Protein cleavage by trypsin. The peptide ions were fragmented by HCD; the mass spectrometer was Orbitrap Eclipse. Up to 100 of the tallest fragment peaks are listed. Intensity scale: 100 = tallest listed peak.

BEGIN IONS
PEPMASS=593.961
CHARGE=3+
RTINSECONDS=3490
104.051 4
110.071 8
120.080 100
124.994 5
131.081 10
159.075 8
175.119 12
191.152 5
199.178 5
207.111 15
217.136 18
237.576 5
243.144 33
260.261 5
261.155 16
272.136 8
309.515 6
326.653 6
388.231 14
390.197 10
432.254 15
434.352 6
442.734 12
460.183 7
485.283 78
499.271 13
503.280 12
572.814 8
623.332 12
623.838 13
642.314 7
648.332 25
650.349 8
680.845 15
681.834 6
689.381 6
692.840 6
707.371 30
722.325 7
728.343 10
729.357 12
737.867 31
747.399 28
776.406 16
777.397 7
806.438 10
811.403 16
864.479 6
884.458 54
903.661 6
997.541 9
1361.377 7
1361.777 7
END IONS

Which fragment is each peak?
175.119 y1, 432.254 y4, 648.332 y6, 747.399 y7, 884.458 y8, 442.734 y8 2+, 997.541 y9, 499.271 y9 2+, 572.814 y10 2+, 623.332 y11 2+, 680.845 y12 2+, 737.867 y13 2+, 811.403 y14 2+, 159.075 b2, 729.357 y13-NH3 2+, 131.081 a2, 110.071 imm H, 120.080 imm F, 623.838 y11 2+ iso1

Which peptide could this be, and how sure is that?
#1 ASFNDTFIHVTDLSGR: confident

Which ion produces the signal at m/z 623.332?
That's y11 2+ at m/z 623.332, in other words the last 11 residues (TFIHVTDLSGR), charge 2+.

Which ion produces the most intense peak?
m/z 120.080 is due to imm F, that is, the immonium ion of phenylalanine.

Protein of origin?
Small ribosomal subunit protein uS11z (RPS14A, Q9SIH0), residues 34 to 49; number of other genes with the same peptide: 5.